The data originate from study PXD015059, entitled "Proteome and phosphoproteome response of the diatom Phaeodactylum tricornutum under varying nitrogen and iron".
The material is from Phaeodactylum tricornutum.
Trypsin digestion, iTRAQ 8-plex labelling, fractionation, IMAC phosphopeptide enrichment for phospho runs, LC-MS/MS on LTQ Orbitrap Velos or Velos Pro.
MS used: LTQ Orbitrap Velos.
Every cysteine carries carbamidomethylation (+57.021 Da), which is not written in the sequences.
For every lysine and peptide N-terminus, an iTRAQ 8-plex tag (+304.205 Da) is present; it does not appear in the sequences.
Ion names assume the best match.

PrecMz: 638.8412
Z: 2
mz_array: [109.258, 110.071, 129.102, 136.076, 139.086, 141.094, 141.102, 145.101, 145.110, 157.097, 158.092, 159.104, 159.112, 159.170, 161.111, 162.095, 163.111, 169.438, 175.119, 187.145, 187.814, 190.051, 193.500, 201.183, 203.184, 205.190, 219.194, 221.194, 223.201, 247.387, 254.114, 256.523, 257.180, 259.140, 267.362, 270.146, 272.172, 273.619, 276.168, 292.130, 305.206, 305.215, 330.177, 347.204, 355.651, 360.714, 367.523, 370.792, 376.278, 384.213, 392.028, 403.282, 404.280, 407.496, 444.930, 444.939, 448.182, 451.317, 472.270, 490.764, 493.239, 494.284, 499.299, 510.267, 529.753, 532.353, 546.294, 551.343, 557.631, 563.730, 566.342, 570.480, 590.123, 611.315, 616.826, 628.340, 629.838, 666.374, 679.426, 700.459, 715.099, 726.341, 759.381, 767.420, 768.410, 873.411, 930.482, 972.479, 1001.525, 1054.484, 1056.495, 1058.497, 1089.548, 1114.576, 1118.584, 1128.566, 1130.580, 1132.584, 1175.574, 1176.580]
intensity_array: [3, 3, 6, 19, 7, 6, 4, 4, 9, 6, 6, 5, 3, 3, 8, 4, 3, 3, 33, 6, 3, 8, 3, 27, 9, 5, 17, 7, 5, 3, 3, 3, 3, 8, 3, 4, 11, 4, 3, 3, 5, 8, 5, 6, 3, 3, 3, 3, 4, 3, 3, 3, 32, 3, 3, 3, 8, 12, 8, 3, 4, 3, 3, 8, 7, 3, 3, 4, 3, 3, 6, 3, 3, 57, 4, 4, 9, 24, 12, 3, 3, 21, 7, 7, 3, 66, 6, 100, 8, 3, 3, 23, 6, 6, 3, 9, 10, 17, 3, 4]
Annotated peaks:
mz,ion
175.119,y1 +R
276.168,y2 +T
347.204,y3 +A
510.267,y4 +Y
611.315,y5 +T
726.341,y6 +D
873.411,y7 +F
404.280,b1 +V
551.343,b2 +F
666.374,b3 +D
767.420,b4 +T
930.482,b5 +Y
1001.525,b6 +A
158.092,y1-NH3
259.140,y2-NH3
330.177,y3-NH3
493.239,y4-NH3
629.838,precursor-H2O^2+
136.076,imm Y
305.215,tag ion
768.410,b4 isotope
Possible sequences:
#1 VFDTYATR (0.99)
Formula: C51[13C]7H89N14[15N]O17
Theoretical neutral mass: 1275.6766 Da
Bond coverage: 7 of 7
Residues the ladder does not order: none